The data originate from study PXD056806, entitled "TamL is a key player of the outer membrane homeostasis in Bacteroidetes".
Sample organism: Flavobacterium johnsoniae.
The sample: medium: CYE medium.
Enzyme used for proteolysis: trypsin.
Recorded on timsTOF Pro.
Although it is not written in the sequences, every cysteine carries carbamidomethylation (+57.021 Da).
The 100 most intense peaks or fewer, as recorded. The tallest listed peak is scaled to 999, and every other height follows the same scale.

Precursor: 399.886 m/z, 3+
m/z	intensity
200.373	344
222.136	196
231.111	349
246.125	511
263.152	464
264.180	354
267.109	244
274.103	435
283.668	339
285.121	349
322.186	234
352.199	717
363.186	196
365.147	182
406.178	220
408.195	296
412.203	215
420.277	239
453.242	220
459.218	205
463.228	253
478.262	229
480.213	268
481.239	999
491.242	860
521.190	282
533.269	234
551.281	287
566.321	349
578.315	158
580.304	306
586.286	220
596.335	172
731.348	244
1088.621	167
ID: TIHELISADAK
Match probability: 90%
Mods: none; Formula: C52H88N14O18; Calculated mass: 1196.6401 Da; Intensity explained: 33%; Bond coverage: 3 of 10; Precursor neutral mass: 1196.636 Da; Residues whose order the peaks leave open: T1-H3, S7-K11
Peak assignments:
246.125	y5++
274.103	internal SAD
352.199	b3
463.228	b4-H2O
481.239	b4
491.242	y5